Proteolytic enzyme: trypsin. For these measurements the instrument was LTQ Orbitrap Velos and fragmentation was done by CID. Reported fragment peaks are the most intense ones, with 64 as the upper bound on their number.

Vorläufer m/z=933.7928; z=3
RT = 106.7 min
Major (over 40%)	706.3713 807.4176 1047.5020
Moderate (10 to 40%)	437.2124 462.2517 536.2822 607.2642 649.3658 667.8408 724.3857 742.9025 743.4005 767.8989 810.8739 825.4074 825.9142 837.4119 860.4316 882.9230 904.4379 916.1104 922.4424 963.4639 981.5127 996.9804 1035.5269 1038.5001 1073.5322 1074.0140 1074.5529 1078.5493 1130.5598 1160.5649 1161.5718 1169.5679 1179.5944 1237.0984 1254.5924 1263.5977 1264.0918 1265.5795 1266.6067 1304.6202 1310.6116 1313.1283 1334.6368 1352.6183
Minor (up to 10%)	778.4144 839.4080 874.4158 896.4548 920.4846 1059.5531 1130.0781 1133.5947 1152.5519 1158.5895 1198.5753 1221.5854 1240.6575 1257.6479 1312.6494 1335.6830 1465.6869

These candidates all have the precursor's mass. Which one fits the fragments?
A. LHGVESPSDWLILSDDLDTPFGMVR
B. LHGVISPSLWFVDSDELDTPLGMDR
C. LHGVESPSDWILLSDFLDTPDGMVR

A
Matching the b and y ions to the spectrum gives 19 for A, 2 for B and 15 for C.

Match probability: 0.99
Peak labels:
* 706.3713 = y6
* 1047.5020 = b19^2
* 807.4176 = y7
* 996.9804 = b18^2
* 1313.1283 = b24^2
* 1264.0918 = b23^2 M+1
* 882.9230 = b16^2
* 1038.5001 = b19-H2O^2
* 724.3857 = b13^2
* 667.8408 = b12^2
* 904.4379 = y8-H2O
* 1169.5679 = b21^2
* 825.9142 = b15^2 M+1
* 767.8989 = b14^2
* 1263.5977 = b23^2
* 1266.6067 = y23-NH3^2
* 1352.6183 = y12
* 1265.5795 = y11
* 1035.5269 = y9
* 462.2517 = y4
* 536.2822 = b5
* 1160.5649 = b21-H2O^2
* 825.4074 = b15^2
* 1254.5924 = b23-H2O^2
* 1334.6368 = y24-H2O^2
* 1221.5854 = b11
* 1465.6869 = y13